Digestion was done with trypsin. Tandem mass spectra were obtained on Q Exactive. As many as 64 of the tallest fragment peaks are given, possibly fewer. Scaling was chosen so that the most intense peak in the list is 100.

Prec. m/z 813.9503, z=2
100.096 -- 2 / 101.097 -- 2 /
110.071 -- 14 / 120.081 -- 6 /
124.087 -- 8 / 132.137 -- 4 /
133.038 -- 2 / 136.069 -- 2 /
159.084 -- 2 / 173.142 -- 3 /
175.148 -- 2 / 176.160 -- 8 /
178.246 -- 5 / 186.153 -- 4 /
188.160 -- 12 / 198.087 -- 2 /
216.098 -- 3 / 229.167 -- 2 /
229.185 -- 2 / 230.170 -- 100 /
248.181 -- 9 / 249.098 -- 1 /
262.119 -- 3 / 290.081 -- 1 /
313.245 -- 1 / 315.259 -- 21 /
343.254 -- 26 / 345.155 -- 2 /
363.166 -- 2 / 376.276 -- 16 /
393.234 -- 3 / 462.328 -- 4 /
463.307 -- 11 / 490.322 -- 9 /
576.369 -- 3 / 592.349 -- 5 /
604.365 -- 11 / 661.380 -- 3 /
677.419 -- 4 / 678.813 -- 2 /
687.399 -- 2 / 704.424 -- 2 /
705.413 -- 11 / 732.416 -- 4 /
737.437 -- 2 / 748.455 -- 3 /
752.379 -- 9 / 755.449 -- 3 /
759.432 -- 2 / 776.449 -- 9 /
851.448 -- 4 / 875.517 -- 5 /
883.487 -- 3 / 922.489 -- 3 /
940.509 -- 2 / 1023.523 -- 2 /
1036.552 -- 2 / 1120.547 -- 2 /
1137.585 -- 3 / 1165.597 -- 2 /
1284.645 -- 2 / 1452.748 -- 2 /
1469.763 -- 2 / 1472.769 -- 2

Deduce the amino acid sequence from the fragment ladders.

The precursor's neutral mass is 1625.886 Da, given m/z 813.9503 and charge 2+.

We read the y series from the C-terminus, starting from water plus a proton (19.018):
y1 376.276: +357.258 = K(+229.16)
y2 463.307: +87.031 = S
y3 592.349: +129.042 = E
y4 752.379: +160.030 = C(+57.02)
y5 851.448: +99.069 = V
y6 922.489: +71.041 = A
y8 1137.585: +215.096 = possibly N + T, or Q + S (order not shown)
y9 1284.645: +147.060 = F
Beyond the last y ion, up to the whole peptide (MH+): 342.25 = L/I with the terminal +229.16

The b ladder begins at 1.007 (a proton) and is read from the N-terminus:
b1 343.254: +342.247 = L/I with the terminal +229.16
b2 490.322: +147.068 = F
b3 604.365: +114.043 = N
b4 705.413: +101.048 = T
b5 776.449: +71.036 = A
b6 875.517: +99.068 = V

For the matched peptide, [TMT6plex]-LFNTAVC[Carbamidomethyl]ESK[TMT6plex], the calculated mass is 1625.885 Da. Telling L from I takes more than these masses.

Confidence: confident
Peak assignments: tag ion 230.170; b1 343.254; a1 315.259; y1 376.276; b4 705.413; y2 463.307; b3 604.365; b5 776.449; b2 490.322; y4 752.379; Imm-F 120.081; y3 592.349; b6 875.517; y5 851.448; a4 677.419; a2 462.328; int. FN 262.119; a5 748.455; y6 922.489; a3 576.369; y8 1137.585; int. NT 216.098; int. FNT 363.166; int. FNT-H2O 345.155; b4-H2O 687.399; y9 1284.645; y8-NH3 1120.547; int. NT-H2O 198.087; int. C[Carbamidomethyl]E 290.081